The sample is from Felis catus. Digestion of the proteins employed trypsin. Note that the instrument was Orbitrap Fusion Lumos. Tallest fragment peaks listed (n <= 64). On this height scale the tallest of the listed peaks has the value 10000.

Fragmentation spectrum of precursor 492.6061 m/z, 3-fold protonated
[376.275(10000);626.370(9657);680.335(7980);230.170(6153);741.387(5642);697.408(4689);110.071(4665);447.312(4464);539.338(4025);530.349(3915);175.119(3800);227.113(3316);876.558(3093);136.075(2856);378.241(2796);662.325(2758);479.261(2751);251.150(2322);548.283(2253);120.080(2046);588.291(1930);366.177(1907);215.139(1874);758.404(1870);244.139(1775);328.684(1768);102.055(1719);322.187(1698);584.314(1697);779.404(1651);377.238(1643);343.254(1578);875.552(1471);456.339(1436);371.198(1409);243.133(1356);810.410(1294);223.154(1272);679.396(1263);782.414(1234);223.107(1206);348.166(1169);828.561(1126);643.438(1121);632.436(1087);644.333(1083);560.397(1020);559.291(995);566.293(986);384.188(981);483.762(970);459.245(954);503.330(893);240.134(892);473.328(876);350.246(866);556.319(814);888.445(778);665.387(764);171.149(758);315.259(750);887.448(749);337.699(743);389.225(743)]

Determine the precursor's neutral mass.
1474.796 Da, the result of (m/z minus 1.00728) times 3.

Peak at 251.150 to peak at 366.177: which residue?
That is a gap of 115.027, so it matches aspartate (D) (residue mass 115.027).

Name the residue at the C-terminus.
Lysine, i.e. K.

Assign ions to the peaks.
110.071 = Imm-H | 136.075 = Imm-Y | 223.154 = a2 | 230.170 = whole tag | 240.134 = b4(2+) | 251.150 = b2 | 348.166 = b3-H2O | 366.177 = b3 | 376.275 = y1 | 479.261 = b4 | 539.338 = y2 | 548.283 = b5-H2O | 566.293 = b5 | 626.370 = y3 | 662.325 = b6-H2O | 679.396 = y4-H2O | 680.335 = b6 | 697.408 = y4 | 779.404 = b7

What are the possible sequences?
HLDLSNVASYK(tmt)
Conf.: 0.99
Other possibilities: nothing close